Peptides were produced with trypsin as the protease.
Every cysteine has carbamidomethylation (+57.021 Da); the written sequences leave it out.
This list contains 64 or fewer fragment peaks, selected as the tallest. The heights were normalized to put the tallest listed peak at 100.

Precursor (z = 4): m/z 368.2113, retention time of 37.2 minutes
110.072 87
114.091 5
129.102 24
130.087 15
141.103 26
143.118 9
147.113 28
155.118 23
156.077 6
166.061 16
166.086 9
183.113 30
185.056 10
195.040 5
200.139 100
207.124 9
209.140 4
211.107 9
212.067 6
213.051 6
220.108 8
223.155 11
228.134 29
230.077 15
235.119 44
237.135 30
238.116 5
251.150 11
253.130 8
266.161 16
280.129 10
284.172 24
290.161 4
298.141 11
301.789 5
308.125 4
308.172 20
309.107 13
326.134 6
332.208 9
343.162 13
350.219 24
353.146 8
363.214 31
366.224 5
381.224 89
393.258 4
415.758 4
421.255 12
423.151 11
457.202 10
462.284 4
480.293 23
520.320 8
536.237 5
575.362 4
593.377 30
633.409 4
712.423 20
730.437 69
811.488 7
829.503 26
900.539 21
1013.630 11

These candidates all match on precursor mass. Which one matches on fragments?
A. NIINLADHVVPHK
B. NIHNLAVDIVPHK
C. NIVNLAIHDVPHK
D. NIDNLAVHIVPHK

Choice D, NIDNLAVHIVPHK.

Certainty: confident
Explained peaks: 200.139 = a2; 381.224 = y3; 110.072 = imm. H; 730.437 = y6; 235.119 = internal-PH; 363.214 = y3-18; 593.377 = y5; 237.135 = internal-VH; 228.134 = b2; 147.113 = y1; 829.503 = y7; 284.172 = y2; 350.219 = internal-VHI; 129.102 = y1-18; 480.293 = y4; 900.539 = y8; 308.172 = internal-AVH; 266.161 = y2-18; 130.087 = y1-17; 230.077 = internal-DN; 343.162 = b3; 421.255 = internal-LAVH; 1013.630 = y9; 223.155 = internal-HI-28; 251.150 = internal-HI; 457.202 = b4; 211.107 = b2-17; 207.124 = internal-PH-28; 326.134 = b3-17; 462.284 = y4-18; 209.140 = internal-VH-28